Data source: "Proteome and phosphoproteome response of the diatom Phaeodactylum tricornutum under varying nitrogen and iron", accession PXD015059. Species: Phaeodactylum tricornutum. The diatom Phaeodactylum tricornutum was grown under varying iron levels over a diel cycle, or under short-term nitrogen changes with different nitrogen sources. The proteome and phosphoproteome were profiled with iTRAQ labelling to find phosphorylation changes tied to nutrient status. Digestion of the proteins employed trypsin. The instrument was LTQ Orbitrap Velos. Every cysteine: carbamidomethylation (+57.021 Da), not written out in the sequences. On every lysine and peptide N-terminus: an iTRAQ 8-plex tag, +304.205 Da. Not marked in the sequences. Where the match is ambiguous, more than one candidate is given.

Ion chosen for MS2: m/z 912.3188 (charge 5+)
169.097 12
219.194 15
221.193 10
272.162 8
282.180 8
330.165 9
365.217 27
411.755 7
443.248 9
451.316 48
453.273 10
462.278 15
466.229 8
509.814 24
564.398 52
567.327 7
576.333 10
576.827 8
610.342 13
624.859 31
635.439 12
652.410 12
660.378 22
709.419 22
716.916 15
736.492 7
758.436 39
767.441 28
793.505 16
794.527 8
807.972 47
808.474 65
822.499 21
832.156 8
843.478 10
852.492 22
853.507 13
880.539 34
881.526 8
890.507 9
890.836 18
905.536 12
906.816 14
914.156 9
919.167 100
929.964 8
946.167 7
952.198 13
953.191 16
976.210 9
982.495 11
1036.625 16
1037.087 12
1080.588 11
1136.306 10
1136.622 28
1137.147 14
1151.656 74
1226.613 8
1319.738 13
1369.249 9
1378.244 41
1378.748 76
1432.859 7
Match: SFAVLTLDPALTVAVPEGTVISGKNEDGSTVSGTALK (confidence 90%)
Mods: only the fixed ones
Precursor error: +4.8 ppm
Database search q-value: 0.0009
From protein: Uncharacterized protein (PTTT1_LOCUS39312, A0A8J9TIT4)
Explained peaks:
169.097 12 int(PA)
219.194 15 unassigned
221.193 10 unassigned
272.162 8 unassigned
282.180 8 int(PAL)
330.165 9 int(TLD)
365.217 27 unassigned
411.755 7 unassigned
443.248 9 int(LTLD)
451.316 48 y1
453.273 10 unassigned
462.278 15 unassigned
466.229 8 unassigned
509.814 24 unassigned
564.398 52 y2
567.327 7 unassigned
576.333 10 unassigned
576.827 8 unassigned
610.342 13 b3
624.859 31 unassigned
635.439 12 y3
652.410 12 unassigned
660.378 22 unassigned
709.419 22 b4
716.916 15 unassigned
736.492 7 y4
758.436 39 unassigned
767.441 28 unassigned
793.505 16 y5
794.527 8 unassigned
807.972 47 unassigned
808.474 65 unassigned
822.499 21 b5
832.156 8 unassigned
843.478 10 unassigned
852.492 22 unassigned
853.507 13 unassigned
880.539 34 y6
881.526 8 unassigned
890.507 9 unassigned
890.836 18 unassigned
905.536 12 b6-H2O
906.816 14 unassigned
914.156 9 unassigned
919.167 100 y22³⁺
929.964 8 unassigned
946.167 7 unassigned
952.198 13 y23³⁺
953.191 16 unassigned
976.210 9 unassigned
982.495 11 unassigned
1036.625 16 b7
1037.087 12 unassigned
1080.588 11 unassigned
1136.306 10 y29³⁺
1136.622 28 y17²⁺
1137.147 14 unassigned
1151.656 74 b8
1226.613 8 unassigned
1319.738 13 b10
1369.249 9 y22-H2O²⁺
1378.244 41 y22²⁺
1378.748 76 y22²⁺ M+1
1432.859 7 b11